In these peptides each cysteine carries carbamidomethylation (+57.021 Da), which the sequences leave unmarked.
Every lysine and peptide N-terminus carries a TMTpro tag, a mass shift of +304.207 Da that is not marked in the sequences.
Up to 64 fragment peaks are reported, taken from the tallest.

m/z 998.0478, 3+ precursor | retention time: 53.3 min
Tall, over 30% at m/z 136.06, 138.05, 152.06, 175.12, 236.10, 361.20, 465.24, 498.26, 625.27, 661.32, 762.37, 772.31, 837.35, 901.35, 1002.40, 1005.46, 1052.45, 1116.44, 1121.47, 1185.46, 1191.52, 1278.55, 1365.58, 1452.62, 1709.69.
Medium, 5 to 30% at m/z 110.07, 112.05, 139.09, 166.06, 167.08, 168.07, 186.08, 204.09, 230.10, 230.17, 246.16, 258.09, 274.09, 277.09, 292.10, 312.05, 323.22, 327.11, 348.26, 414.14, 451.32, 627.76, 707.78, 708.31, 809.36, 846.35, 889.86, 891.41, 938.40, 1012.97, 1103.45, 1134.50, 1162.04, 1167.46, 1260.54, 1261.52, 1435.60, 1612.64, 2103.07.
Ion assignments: imm(H) 110.07, y1 175.12, internal PC-CO 230.10, internal PC 258.09, internal M[Oxidation]E 277.09, y2 361.20, b1 465.24, y3 498.26, b2 625.27, y4 661.32, b3-CH4SO 708.31, y5 762.37, b3 772.31, b4-CH4SO 837.35, y14-H2O²⁺ 846.35, y15-H3PO4²⁺ 889.86, y6 891.41, b4 901.35, b5-CH4SO 938.40, b5 1002.40, y7 1005.46, b6-CH4SO 1052.45, b6 1116.44, y8 1134.50, b7-H3PO4 1185.46, y9 1191.52, y10-H2O 1260.54, y10-NH3 1261.52, y10 1278.55, y11 1365.58, y12 1452.62, y13 1612.64, y14 1709.69
What it could be:
1. CCM[Oxidation]ETNS[Phospho]PCSSSGENETYHWR (confidence 0.99)
Mods: oxidation on M3 and phosphorylation on S7
Formula: C110[13C]7H176N33[15N]2O47PS4
Calculated mass: 2991.1254 Da
Bond coverage: 20 of 20
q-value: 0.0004
Taxon: Rattus norvegicus
Observed mass: 2991.122 Da
Order not fixed by the main ion series: none

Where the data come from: The sample derives from Rattus norvegicus. Recorded for this sample: material: hippocampus; time: aged (70 weeks old at start); extract: phosphopeptide enrichment; tmt mix: ethanol gavage and water gavage rats; fraction: 4. Digestion of the proteins employed trypsin. MS/MS acquired on Q Exactive HF.